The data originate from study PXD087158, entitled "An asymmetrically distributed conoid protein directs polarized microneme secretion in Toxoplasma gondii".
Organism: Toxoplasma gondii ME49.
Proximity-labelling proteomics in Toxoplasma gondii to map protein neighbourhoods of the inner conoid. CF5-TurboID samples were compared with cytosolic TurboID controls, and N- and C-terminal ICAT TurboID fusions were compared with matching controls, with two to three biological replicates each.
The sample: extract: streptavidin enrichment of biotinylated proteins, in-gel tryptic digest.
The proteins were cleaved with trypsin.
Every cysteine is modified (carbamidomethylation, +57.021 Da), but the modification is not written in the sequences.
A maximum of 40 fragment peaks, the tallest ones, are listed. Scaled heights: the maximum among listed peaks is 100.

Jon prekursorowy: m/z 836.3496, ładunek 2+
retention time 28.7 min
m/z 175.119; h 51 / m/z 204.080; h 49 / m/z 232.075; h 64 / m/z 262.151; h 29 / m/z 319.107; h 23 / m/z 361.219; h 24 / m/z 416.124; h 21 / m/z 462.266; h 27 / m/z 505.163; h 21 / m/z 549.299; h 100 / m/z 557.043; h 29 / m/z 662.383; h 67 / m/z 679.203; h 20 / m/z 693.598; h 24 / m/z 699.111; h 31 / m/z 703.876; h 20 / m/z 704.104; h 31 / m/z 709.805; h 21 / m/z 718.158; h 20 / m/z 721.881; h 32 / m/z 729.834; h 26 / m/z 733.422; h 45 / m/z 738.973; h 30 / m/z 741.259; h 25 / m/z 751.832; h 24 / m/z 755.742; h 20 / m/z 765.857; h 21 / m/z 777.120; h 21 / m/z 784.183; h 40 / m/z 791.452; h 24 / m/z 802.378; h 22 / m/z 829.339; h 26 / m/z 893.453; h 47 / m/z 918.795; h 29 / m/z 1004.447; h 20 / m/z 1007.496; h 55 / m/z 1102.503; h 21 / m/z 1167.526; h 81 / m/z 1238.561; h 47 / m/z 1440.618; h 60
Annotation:
m/z 175.119: y1 +R
m/z 262.151: y2 +S
m/z 361.219: y3 +V
m/z 462.266: y4 +T
m/z 549.299: y5 +S
m/z 662.383: y6 +L
m/z 733.422: y7 +A
m/z 893.453: y8 +C
m/z 1007.496: y9 +N
m/z 1167.526: y10 +C
m/z 1238.561: y11 +A
m/z 1440.618: y13 +SD
m/z 232.075: b2 +CA
m/z 319.107: b3 +S
m/z 416.124: b4-H2O
m/z 204.080: a2
Best candidate: CASDACNCALSTVSR
Confidence: near certain
Modified residues: only the fixed ones
Share of listed intensity explained: 57%
Backbone bonds with an ion: 13 of 14
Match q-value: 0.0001
Taxon: Toxoplasma gondii
Precursor neutral mass: 1670.685 Da
Order not fixed by the main ion series: C1-A2